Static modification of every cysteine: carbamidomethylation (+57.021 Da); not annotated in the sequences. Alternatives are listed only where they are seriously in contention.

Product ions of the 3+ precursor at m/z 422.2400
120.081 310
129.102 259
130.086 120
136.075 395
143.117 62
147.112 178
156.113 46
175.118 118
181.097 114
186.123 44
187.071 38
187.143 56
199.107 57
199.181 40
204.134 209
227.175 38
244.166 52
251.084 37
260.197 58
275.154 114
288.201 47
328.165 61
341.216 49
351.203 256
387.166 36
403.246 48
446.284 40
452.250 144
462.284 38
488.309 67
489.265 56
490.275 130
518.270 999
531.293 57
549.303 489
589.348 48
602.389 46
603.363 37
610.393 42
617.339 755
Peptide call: RFVN[Deamidated]VVPTFGK (almost certain, 99%)
Mods: deamidation on N4; Protein match: Ubiquitin-like FUBI-ribosomal protein eS30 fusion protein (FAU, P62861); Residues: 115-125; Protein's organism: Homo sapiens; Neutral mass: 1263.698 Da
Assignments: 147.11 [y1], 204.13 [y2], 351.20 [y3], 452.25 [y4], 549.30 [y5], 275.15 [y5++], 403.25 [b3], 518.27 [b4], 617.34 [b5], 531.29 [b9++], 129.10 [y1-H2O], 130.09 [y1-NH3], 186.12 [y2-H2O], 490.28 [a4], 589.35 [a5], 181.10 [PT-H2O internal], 199.11 [PT internal], 120.08 [imm F]

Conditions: The sample is from Homo sapiens. The sample: run type: fraction series; strain: HEK293; material: cells; dose: 1 mg peptide; fraction: 06. The proteins had been digested by trypsin. The fragments were produced by HCD.